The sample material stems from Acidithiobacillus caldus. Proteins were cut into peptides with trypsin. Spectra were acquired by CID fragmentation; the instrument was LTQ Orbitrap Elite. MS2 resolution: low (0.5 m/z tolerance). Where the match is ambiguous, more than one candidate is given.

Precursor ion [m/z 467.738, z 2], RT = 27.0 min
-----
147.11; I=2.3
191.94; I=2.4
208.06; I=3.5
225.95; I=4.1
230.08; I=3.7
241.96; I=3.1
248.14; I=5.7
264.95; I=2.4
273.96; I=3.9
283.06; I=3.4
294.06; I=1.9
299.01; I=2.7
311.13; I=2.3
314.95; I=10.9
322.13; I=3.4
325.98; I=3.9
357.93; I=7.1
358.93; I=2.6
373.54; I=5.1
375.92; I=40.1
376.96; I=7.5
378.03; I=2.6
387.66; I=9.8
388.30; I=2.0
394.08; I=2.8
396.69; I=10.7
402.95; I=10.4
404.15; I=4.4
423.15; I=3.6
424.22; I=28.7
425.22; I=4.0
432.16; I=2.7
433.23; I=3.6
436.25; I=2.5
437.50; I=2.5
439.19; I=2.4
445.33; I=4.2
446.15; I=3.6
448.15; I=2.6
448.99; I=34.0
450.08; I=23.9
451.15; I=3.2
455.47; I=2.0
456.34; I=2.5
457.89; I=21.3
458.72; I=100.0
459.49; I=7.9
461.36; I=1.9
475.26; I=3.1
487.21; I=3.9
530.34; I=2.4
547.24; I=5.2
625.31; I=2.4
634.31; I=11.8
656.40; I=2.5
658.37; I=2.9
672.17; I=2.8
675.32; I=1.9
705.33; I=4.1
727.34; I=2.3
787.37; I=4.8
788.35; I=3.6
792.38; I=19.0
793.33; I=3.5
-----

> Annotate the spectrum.
m/z 147.11: y1
m/z 487.21: y4
m/z 634.31: y5
m/z 705.33: y6
m/z 792.38: y7
m/z 396.69: y7(2+)
m/z 230.08: b3
m/z 448.15: b5
m/z 387.66: y7-18(2+)
m/z 283.06: b4-18
m/z 458.72: precursor-18(2+)
m/z 793.33: y7 iso1

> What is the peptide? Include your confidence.
AASAFNPEK
Match confidence: 99%
Other contenders: nothing close

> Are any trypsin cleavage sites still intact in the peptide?
No site was missed.

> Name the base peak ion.
Assignment for m/z 458.72: precursor-18(2+), i.e. the whole peptide after loss of water.

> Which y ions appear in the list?
y1, y4, y5, y6 and y7.